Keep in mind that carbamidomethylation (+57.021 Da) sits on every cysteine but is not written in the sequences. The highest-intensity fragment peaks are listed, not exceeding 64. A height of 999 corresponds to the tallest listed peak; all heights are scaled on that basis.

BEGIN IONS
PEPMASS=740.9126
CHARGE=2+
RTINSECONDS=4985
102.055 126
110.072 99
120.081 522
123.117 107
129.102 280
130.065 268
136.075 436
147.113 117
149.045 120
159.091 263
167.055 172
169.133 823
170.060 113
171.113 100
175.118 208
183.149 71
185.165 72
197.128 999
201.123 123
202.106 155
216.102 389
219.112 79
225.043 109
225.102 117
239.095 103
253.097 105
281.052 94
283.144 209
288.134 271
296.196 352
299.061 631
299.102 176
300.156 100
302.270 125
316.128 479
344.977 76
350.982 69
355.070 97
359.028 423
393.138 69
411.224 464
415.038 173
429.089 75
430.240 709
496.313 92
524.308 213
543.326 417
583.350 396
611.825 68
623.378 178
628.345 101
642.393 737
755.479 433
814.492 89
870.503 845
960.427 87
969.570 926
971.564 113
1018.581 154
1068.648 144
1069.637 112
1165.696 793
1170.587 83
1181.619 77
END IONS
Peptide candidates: {"WEPVVDIVIPASR": "confident"}
Modified residues: none; Explained intensity: 48%; Taxon: Ectocarpus siliculosus
Assignments:
y1: 175.118
y4: 430.240
y5: 543.326
y6: 642.393
y7: 755.479
y8: 870.503
y9: 969.570
y10: 1068.648
y11: 1165.696
y11^2: 583.350
b2: 316.128
a2: 288.134
internal PVV: 296.196
internal PVVD: 411.224
internal PVVDI: 524.308
internal PVVDIV: 623.378
imm(E): 102.055
imm(W): 159.091

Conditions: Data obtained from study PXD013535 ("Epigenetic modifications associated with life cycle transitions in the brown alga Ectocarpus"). Sample origin: Ectocarpus siliculosus. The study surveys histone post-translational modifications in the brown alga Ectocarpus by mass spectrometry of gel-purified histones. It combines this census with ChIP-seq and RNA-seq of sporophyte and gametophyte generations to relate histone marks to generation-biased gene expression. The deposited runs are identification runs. Recorded for this sample: strain: Ec32; material: histones from isolated nuclei; extract: acid-extracted histones, SDS-PAGE gel band, protease digest. Cleavage enzyme: trypsin. Spectra were acquired by HCD fragmentation; the instrument was Q Exactive HF-X.